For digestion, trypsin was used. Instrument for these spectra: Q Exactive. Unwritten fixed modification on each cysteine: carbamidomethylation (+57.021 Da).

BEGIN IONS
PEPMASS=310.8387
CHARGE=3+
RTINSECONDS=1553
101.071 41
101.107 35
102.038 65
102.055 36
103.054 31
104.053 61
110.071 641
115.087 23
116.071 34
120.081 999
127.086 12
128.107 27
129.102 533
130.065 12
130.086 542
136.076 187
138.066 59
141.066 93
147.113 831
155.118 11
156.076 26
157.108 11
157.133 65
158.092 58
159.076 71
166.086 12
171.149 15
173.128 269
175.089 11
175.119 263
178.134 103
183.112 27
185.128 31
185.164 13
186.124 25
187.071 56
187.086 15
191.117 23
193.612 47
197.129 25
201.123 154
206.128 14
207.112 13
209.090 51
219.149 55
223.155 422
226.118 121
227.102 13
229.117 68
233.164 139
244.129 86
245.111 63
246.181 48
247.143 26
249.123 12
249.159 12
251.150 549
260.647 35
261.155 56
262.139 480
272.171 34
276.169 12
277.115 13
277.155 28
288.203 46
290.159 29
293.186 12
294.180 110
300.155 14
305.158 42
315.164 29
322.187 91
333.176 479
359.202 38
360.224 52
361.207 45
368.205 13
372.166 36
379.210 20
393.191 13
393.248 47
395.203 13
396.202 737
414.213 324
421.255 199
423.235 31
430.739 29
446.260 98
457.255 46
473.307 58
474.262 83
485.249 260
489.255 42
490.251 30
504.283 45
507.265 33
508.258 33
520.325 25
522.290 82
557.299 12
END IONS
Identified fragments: immonium K = 101.107 | immonium H = 110.071 | y1-H2O+ = 129.102 | y1-NH3+ = 130.086 | immonium Y = 136.076 | y1+ = 147.113 | int(AL-CO) = 157.133 | int(AD-CO) = 159.076 | int(AL) = 185.128 | int(AD) = 187.071 | a2+ = 223.155 | y2-H2O+ = 244.129 | y2-NH3+ = 245.111 | int(LY-CO) = 249.159 | b2+ = 251.150 | y2+ = 262.139 | int(LY) = 277.155 | int(LAD) = 300.155 | y3-H2O+ = 315.164 | y3+ = 333.176 | b3-H2O+ = 396.202 | b3+ = 414.213 | y4+ = 446.260 | a4+ = 457.255 | b4+ = 485.249
Peptide call: HLYALADK (0.99)
Monoisotopic mass: 929.4971 Da
Error: -3.0 ppm
Bonds covered: 6 of 7
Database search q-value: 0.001
Residues whose order the peaks leave open: H1-L2